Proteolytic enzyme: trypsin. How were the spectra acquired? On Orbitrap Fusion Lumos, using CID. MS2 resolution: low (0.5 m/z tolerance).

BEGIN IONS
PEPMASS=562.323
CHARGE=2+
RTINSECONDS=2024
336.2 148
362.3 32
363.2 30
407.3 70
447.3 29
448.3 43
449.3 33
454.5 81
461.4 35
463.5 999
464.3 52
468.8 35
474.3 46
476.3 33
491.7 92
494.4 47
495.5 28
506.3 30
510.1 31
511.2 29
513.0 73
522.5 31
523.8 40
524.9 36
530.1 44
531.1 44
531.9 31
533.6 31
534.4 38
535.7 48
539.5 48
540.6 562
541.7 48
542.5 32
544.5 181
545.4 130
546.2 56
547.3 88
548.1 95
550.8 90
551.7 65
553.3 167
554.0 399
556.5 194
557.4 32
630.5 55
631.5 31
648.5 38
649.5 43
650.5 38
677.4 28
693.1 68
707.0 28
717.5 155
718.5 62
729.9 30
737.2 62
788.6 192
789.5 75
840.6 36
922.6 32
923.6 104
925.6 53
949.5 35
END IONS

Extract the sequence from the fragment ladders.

Neutral mass 1122.631 Da (precursor m/z 562.323, 2+).

y ions: C-terminus first, starting mass water plus a proton (19.018):
y(n) 474.3: +455.3 = an unassigned stretch
y(n) 630.5: +156.2 = a mass that would fit R, or G + V
y(n) 717.5: +87.0 = S
y(n) 788.6: +71.1 = A
y(n) 925.6: +137.0 = H
Subtract the last y ion from the whole peptide (MH+): 198.0 = a mass that would fit P + T, or V + V

From a start of one proton (1.007), the b ions read from the N-terminal end:
b(n) 336.2: +335.2 = an unassigned stretch
b(n) 407.3: +71.1 = A
b(n) 494.4: +87.1 = S
b(n) 949.5: +455.1 = an unassigned stretch
From the end of the b ladder to the whole peptide (MH+, less water): 156.1 = R

Given the precursor mass, the b ion at 949.5 and the y ion at 474.3 break bonds that are 299.2 apart: a mass that would fit L/I + W

Putting the steps together: <gap 198.0>HAS<gap 156.2><gap 299.2>R. This is not a full sequence.

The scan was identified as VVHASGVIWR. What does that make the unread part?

198.0 = VV (calculated 198.137)
156.2 = GV (calculated 156.090)
299.2 = IW (calculated 299.163)
Peptide mass: 1122.630 Da (calculated).

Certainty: 99%
Ions assigned: b3 (336.2), b4 (407.3), y8-H2O^2+ (454.5), y8^2+ (463.5), y3 (474.3), b5-H2O (476.3), b5 (494.4), parent-H2O^2+ (553.3), y4-NH3 (556.5), y4-NH3 13C (557.4), y5 (630.5), y6 (717.5), y6 13C (718.5), y7 (788.6), y7 13C (789.5), y8 (925.6), b9 (949.5)